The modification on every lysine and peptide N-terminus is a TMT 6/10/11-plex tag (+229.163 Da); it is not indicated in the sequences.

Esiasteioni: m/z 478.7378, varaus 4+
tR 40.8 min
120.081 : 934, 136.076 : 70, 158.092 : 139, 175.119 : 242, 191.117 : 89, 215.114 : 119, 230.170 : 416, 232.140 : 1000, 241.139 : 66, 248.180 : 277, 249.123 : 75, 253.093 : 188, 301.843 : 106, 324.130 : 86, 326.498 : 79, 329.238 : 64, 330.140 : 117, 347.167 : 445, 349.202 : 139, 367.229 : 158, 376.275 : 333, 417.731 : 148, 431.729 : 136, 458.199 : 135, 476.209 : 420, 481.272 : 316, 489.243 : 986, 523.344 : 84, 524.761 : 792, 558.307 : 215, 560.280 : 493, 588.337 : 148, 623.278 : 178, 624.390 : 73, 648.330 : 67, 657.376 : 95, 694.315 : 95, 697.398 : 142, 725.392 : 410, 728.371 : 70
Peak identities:
232.140 y2
489.243 b6++
120.081 imm. F
524.761 b7++
560.280 b8++
347.167 y3
476.209 y4
230.170 tag ion
725.392 b4
481.272 b2
175.119 y1
253.093 int. HD
623.278 y5
367.229 b1
697.398 a4
158.092 y1-NH3
431.729 b5++
458.199 y4-H2O
215.114 y2-NH3
330.140 y3-NH3
694.315 y6
324.130 int. HDA
326.498 b6+++
241.139 b2++
Candidate sequences:
  HNPFHDAAVAFEN[Deamidated]GR	confident, 99%
Formula: C82[13C]4H123N24[15N]O25 | Monoisotopic mass: 1910.9226 Da | Intensity explained: 80% | Protein match: Hemocyanin type 2 (A0A7R6MNQ8) | Precursor neutral mass: 1910.922 Da

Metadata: The biological source of the sample is Haliotis discus hannai. Sample details: run type: fraction series; material: cerebral ganglion; time of day: 00:00 (group D) and 12:00 (group L) mixed in TMT set. Digest: trypsin. The mass spectrometer used was LTQ FT, with HCD as the fragmentation method.